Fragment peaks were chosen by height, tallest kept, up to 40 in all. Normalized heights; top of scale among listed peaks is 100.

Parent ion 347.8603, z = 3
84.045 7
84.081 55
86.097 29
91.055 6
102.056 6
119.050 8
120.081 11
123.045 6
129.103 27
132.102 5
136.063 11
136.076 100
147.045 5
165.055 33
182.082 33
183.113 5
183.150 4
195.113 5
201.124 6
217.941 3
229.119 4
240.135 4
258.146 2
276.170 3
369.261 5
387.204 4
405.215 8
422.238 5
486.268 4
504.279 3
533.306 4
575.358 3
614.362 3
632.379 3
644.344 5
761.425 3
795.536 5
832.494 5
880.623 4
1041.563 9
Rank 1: KEFKVEVY (confidence 99%)
Chemical formula: C50H76N10O14 | Calculated mass: 1040.5542 Da | Error: +4.6 ppm | Bonds covered: 6 of 7 | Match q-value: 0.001 | Neutral mass: 1040.559 Da
Peaks accounted for: 136.076 imm(Y) | 84.081 imm(K-NH3) | 182.082 y1 | 120.081 imm(F) | 1041.563 parent | 405.215 b3 | 84.045 imm(E-H2O) | 201.124 internal VE-CO | 102.056 imm(E) | 422.238 b7-NH3²⁺ | 240.135 b2-H2O | 533.306 b4 | 387.204 b3-H2O | 229.119 internal VE | 276.170 internal FK | 614.362 b5-H2O | 761.425 b6 | 632.379 b5 | 258.146 b2

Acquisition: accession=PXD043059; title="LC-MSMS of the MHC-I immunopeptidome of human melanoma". This one is from Homo sapiens. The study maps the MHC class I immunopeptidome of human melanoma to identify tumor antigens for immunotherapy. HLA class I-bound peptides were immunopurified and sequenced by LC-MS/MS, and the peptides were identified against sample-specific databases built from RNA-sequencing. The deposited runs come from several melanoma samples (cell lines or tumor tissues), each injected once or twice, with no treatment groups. Recorded for this sample: extract: MHC class I immunoprecipitated peptides. The peptides were analyzed without enzymatic digestion. The mass spectrometer used for acquisition was orbitrap.